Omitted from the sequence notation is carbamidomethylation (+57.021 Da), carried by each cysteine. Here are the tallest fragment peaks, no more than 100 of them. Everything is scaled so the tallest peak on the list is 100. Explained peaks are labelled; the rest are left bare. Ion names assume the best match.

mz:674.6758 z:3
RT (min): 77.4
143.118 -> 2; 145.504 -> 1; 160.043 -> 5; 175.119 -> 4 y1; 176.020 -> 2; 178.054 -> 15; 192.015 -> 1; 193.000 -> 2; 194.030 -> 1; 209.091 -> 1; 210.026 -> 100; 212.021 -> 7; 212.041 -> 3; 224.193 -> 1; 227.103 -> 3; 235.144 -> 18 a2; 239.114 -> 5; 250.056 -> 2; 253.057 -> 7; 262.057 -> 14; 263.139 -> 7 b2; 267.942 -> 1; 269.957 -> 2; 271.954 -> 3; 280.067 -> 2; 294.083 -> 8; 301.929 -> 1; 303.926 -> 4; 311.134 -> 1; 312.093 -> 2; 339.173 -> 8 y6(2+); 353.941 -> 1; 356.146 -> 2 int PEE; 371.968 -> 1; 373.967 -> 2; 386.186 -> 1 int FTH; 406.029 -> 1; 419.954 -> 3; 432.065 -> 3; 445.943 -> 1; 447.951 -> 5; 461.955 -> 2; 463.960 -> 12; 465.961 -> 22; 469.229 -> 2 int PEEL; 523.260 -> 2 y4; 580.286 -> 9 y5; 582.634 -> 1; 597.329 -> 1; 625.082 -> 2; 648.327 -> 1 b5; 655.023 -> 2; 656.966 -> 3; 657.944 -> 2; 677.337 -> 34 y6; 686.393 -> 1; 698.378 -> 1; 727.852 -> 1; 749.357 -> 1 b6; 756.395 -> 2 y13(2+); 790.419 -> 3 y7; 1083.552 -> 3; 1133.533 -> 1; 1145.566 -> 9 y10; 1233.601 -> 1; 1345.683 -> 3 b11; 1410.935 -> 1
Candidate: VYFTHTKPEELPGGYQR, probability 0.99
Mods: none
Formula: C93H136N24O27
Calculated monoisotopic mass: 2021.0007 Da
Precursor mass error: +2.4 ppm
Share of listed intensity explained: 28%
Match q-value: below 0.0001
Source protein: Uncharacterized protein (LtaPh_1405900, A0A640KBM2)
Residues: 313-329
Precursor neutral mass: 2021.006 Da

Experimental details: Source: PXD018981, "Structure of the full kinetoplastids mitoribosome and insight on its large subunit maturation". The study covers Leishmania tarentolae and Trypanosoma cruzi cruzi. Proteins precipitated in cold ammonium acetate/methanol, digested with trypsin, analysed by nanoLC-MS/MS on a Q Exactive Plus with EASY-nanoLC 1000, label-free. The peptides result from digestion with trypsin.